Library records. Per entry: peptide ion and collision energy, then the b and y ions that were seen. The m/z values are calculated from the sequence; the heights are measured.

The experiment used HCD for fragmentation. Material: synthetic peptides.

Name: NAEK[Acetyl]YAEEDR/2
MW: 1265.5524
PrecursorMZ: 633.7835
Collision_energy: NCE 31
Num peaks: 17
175.119 14 y1
186.087 27 b2
290.146 11 y2
310.138 1 y5^2
315.130 18 b3
391.669 1 y6^2
419.188 14 y3
476.722 7 y7^2
485.235 9 b4
541.243 2 y8^2
548.231 23 y4
619.268 66 y5
648.299 2 b5
782.332 100 y6
952.437 53 y7
1081.480 41 y8
1152.517 2 y9

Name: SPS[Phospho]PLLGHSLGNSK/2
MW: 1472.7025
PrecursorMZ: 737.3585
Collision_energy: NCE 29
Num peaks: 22
147.113 5 y1
185.092 3 b2
234.145 8 y2
348.188 3 y3
352.090 13 b3
405.209 12 y4
449.143 2 b4
456.749 4 y9^2
513.291 3 y10^2
518.293 7 y5
561.817 100 y11^2
562.227 6 b5
605.325 50 y6
675.311 2 b6
742.384 11 y7
799.406 43 y8
869.392 2 b8
912.490 27 y9
1025.574 6 y10
1069.508 1 b10
1122.627 54 y11
1240.572 2 b12

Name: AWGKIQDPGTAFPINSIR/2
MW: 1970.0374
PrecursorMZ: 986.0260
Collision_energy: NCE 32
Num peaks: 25
175.119 10 y1
258.124 12 b2
288.203 2 y2
315.145 3 b3
375.235 4 y3
443.240 7 b4
489.278 2 y4
556.324 22 b5
684.383 6 b6
699.415 17 y6
799.410 13 b7
828.957 4 y15^2
846.483 8 y7
857.468 5 y16^2
917.520 6 y8
950.507 1 y17^2
1018.568 3 y9
1075.589 4 y10
1125.569 1 b11
1172.642 100 y11
1272.637 1 b12
1287.669 14 y12
1369.690 1 b13
1415.728 15 y13
1528.812 10 y14

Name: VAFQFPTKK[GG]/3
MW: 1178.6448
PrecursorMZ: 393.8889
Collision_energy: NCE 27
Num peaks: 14
171.113 30 b2
261.156 1 y1
294.179 25 y4^2
318.181 12 b3
367.713 4 y5^2
389.251 18 y2
431.743 2 y6^2
446.240 17 b4
490.298 24 y3
505.277 3 y7^2
587.351 100 y4
593.308 3 b5
734.420 42 y5
862.478 4 y6

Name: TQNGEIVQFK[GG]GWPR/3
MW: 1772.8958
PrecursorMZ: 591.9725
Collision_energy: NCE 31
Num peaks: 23
175.119 38 y1
230.114 68 b2
272.172 69 y2
344.156 5 b3
379.209 11 y5^2
452.743 19 y6^2
458.251 15 y3
515.273 100 y4
516.772 8 y7^2
530.221 11 b5
566.307 12 y8^2
622.849 9 y9^2
643.305 15 b6
687.370 5 y10^2
715.881 20 y11^2
742.373 5 b7
757.410 45 y5
772.902 18 y12^2
800.399 6 b13^2
904.479 67 y6
1032.537 63 y7
1131.606 37 y8
1244.690 13 y9

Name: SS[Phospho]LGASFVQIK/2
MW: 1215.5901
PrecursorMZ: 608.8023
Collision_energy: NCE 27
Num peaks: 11
147.113 12 y1
255.038 6 b2
260.197 9 y2
388.255 12 y3
481.787 2 y9^2
487.324 12 y4
634.392 19 y5
721.424 53 y6
792.461 21 y7
849.483 100 y8
962.567 9 y9

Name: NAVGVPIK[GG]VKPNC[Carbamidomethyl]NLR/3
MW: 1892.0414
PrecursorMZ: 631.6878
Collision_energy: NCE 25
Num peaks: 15
175.119 2 y1
186.087 17 b2
285.156 20 b3
342.177 9 b4
402.246 1 y3
441.246 3 b5
621.840 4 y9^2
678.382 1 y10^2
726.909 97 y11^2
773.372 9 y6
776.443 9 y12^2
804.954 100 y13^2
854.488 46 y14^2
901.467 3 y7
1000.536 3 y8

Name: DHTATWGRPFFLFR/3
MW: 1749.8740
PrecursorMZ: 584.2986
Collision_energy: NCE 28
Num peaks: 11
175.119 3 y1
253.093 51 b2
354.141 9 b3
425.178 1 b4
463.217 4 b8^2
520.295 4 y8^2
613.335 7 y9^2
663.859 16 y10^2
699.378 45 y11^2
749.901 100 y12^2
826.461 7 y6

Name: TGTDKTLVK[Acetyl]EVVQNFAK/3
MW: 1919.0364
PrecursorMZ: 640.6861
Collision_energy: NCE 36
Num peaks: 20
147.113 41 y1
159.076 39 b2
183.113 17 y3^2
218.150 39 y2
240.134 9 y4^2
365.218 25 y3
375.151 6 b4
479.261 60 y4
503.246 25 b5
558.301 7 b10^2
604.294 34 b6
607.320 72 y5
706.388 100 y6
717.378 75 b7
805.457 91 y7
816.446 81 b8
934.499 76 y8
986.552 9 b9
1104.605 37 y9
1115.594 11 b10